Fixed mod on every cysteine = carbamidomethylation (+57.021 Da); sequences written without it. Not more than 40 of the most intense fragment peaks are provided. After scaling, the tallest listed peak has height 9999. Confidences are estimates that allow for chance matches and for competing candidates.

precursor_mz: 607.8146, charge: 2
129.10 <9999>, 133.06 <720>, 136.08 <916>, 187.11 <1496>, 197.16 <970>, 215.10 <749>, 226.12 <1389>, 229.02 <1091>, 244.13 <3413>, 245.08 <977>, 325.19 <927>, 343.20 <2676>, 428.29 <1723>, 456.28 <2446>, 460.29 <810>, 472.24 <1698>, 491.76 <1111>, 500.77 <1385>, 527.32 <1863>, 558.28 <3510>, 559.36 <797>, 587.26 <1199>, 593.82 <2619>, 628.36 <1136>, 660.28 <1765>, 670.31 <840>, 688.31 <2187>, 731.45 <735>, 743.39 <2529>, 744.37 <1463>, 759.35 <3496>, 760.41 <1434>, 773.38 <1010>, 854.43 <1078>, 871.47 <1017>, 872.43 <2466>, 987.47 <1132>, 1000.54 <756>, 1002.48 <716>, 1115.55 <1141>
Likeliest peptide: STDTSPVAIVPQ
Estimated probability: 0.90
PTMs: none; Calculated monoisotopic mass: 1213.6190 Da; Precursor mass error: -3.6 ppm; Bonds covered: 4 of 11; Measured neutral mass: 1213.615 Da
Identified fragments: {"y2 +PQ": 244.13, "y3 +V": 343.20, "y4 +I": 456.28, "y5 +A": 527.32, "b7": 688.31, "b8 +A": 759.35, "b9 +I": 872.43, "y2-H2O": 226.12, "y3-H2O": 325.19, "b7-H2O": 670.31, "b9-H2O": 854.43}

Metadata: The sample derives from Homo sapiens. The sample: material: frontal cortex; clinical group: Alzheimer's disease. The proteins underwent Lys-N digestion. Fragmentation: HCD; instrument: Orbitrap Eclipse.